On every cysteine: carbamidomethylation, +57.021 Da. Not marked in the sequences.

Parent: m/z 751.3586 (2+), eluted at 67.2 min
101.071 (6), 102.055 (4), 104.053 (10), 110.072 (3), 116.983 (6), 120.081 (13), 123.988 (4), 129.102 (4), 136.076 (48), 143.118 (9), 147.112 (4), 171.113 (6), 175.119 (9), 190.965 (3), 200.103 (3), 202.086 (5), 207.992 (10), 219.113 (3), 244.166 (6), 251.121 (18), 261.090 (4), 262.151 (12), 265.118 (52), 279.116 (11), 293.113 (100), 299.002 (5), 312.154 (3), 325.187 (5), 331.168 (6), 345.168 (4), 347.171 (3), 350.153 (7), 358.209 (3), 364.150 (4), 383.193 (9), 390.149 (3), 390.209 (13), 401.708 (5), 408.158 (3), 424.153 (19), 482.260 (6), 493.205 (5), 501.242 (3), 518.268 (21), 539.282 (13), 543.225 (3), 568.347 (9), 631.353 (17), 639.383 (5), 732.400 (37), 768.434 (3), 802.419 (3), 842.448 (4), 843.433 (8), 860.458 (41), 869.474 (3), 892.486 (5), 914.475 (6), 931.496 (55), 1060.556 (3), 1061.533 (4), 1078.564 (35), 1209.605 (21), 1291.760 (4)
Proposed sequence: YEMFAQTLQQSR (confidence 0.99)
Mods: none; Molecular formula: C65H100N18O21S; Theoretical neutral mass: 1500.7031 Da; Matched intensity: 79%; Bonds covered: 10 of 11; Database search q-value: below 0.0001; Protein match: Transitional endoplasmic reticulum ATPase (VCP, P55072); Precursor neutral mass: 1500.703 Da; Stretches of unproven order: Y1-E2
Fragment ions: 101.071: immonium Q, 102.055: immonium E, 104.053: immonium M, 120.081: immonium F, 136.076: immonium Y, 175.119: y1, 200.103: int AQ, 219.113: int FA, 251.121: int MF-CO, 261.090: int EM, 262.151: y2, 265.118: a2, 279.116: int MF, 293.113: b2, 347.171: int FAQ, 350.153: int MFA, 390.149: int EMF-H2O, 390.209: y3, 408.158: int EMF, 424.153: b3, 501.242: y4-NH3, 518.268: y4, 631.353: y5, 732.400: y6, 842.448: y7-H2O, 843.433: y7-NH3, 860.458: y7, 914.475: y8-NH3, 931.496: y8, 1060.556: y9-H2O, 1061.533: y9-NH3, 1078.564: y9, 1209.605: y10

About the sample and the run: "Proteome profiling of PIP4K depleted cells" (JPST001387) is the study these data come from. Sampled organism(s): Homo sapiens. Recorded for this sample: strain: U2OS; material: cells. Digestion: trypsin. Mass spectrometer: Q Exactive.